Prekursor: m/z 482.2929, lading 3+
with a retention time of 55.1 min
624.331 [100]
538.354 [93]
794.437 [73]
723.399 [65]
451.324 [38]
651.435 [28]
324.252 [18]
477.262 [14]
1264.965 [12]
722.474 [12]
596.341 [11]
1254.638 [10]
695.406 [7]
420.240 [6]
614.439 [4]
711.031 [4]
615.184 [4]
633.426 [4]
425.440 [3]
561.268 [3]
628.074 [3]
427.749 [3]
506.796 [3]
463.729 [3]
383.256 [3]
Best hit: [+304.2071]-DGFVALSK[+304.2071], near certain
Calculated mass: 1443.8583 Da
Intensity explained: 86%
Backbone bonds with an ion: 7 of 7
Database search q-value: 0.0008
From protein: ATP-dependent RNA helicase DDX1 (DDX1, Q92499)
Protein positions: 253-260
Order not fixed by the main ion series: none
Assigned peaks: b3+ at 624.33; y2+ at 538.35; b5+ at 794.44; b4+ at 723.40; y1+ at 451.32; y3+ at 651.44; b2+ at 477.26; y4+ at 722.47; a3+ at 596.34; a4+ at 695.41; b1+ at 420.24; y3-H2O+ at 633.43

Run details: Species: Homo sapiens. Experimental condition: run type: fraction series; extract: whole proteome (no phospho-enrichment); tmt channels: vehicle (DMSO) or ALK inhibitor (AL1), monoculture or coculture with fibroblasts, 4 replicates each; fraction: 18. Proteolysis: trypsin. The mass spectrometer used for acquisition was Q Exactive.